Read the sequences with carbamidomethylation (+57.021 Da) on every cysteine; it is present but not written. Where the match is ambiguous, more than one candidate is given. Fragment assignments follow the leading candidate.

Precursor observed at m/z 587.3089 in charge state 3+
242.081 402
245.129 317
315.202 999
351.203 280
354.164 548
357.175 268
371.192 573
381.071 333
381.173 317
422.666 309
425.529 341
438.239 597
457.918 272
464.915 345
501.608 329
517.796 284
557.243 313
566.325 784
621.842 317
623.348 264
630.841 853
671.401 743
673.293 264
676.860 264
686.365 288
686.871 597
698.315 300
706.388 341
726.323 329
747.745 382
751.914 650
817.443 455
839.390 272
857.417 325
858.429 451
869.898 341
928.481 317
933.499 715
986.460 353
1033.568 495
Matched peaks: 315.202 -> y3; 354.164 -> b3-18; 357.175 -> internal QEV; 371.192 -> internal ELQ; 566.325 -> y10(2+); 621.842 -> y11-18(2+); 630.841 -> y11(2+); 671.401 -> y6; 686.365 -> y12-17(2+); 933.499 -> y8
What it could be:
- EELQEVVDFLKDPAK (strong, 90%)
PTMs: none
Formula: C79H126N18O27
Error: +0.5 ppm
Explained intensity: 36%
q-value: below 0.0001
Source protein: ATP-dependent zinc metalloprotease FtsH (ftsH, B8H444)
Organism: Caulobacter vibrioides
Precursor neutral mass: 1758.905 Da
Residues whose order the peaks leave open: E1-Q4, D8-F9, L10-D12, P13-K15

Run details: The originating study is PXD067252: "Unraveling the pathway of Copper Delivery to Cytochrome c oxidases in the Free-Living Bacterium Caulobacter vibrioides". The biological source of the sample is Caulobacter vibrioides NA1000. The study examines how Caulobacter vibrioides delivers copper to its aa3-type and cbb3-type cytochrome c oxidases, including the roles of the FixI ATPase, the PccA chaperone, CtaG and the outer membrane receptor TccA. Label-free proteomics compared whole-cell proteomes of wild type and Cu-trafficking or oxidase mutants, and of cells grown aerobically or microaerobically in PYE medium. Conditions of this sample: strain: NA1000; material: whole cells. Proteins were proteolysed with trypsin. Instrument: timsTOF Pro.